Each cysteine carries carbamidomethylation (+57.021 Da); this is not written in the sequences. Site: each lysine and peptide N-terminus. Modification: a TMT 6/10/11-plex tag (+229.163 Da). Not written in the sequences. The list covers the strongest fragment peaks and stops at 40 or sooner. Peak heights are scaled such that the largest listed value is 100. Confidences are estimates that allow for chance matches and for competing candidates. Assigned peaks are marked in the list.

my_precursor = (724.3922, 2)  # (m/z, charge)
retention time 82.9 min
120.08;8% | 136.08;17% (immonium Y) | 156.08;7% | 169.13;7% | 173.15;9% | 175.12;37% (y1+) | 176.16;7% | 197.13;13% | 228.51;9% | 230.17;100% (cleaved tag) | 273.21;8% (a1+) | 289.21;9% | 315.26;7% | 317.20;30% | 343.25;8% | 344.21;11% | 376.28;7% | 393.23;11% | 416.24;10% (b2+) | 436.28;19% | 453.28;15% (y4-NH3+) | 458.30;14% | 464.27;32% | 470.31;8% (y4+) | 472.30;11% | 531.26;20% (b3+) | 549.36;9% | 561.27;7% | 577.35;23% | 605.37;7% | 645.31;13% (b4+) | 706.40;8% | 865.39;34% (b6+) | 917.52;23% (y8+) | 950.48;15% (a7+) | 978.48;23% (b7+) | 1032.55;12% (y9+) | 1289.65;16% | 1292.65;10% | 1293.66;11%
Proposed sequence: ADDNYGLPVVR 99%
Modifications: only the fixed ones; Error: +2.0 ppm; Share of listed intensity explained: 52%; Source protein: ARF guanine-nucleotide exchange factor 2 (GEA2, P39993); Position in protein: 323-333; Taxon: Saccharomyces cerevisiae; Specificity: one end was not made by the enzyme

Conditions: The sample was taken from Saccharomyces cerevisiae. Conditions of this sample: strain: BY4743 (diploid); material: isolated nuclei. The sample was digested using trypsin. MS used: Q Exactive.